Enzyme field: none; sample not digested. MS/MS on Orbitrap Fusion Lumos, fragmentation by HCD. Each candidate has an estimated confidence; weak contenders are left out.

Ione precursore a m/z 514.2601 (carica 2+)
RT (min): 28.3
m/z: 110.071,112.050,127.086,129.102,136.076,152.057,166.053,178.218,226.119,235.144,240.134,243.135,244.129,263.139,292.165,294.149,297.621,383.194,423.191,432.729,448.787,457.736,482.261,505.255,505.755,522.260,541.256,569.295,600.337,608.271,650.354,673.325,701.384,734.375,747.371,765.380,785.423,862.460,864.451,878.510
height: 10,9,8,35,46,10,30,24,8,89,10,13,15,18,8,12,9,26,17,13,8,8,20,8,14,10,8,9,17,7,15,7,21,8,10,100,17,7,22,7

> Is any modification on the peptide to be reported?
Yes. What should be reported: oxidation on M8.

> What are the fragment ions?
y1 +M[+15.9949] (166.053); y2 +K (294.149); y3 +E (423.191); y4 +V (522.260); y5 +K (650.354); y6 +D (765.380); y6++ (383.194); y7 +V (864.451); y7++ (432.729); b2 +YV (263.139); b6 (734.375); b7 +K (862.460); y6-CH4SO (701.384); y6-H2O (747.371); a2 (235.144); prec-CH4SO++ (482.261); prec-H2O++ (505.255); int DK (244.129); Y immonium (136.076)

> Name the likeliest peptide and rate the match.
YVDKVEKM[+15.9949] (prob. 99%)

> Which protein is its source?
Angiomotin (AMOT, Q4VCS5), residues 599 to 606.

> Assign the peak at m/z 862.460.
m/z 862.460, ion b7, the first 7 residues (YVDKVEK), charge 1+.

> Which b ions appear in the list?
b2, b6 and b7.

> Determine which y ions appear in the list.
y1, y2, y3, y4, y5, y6 and y7.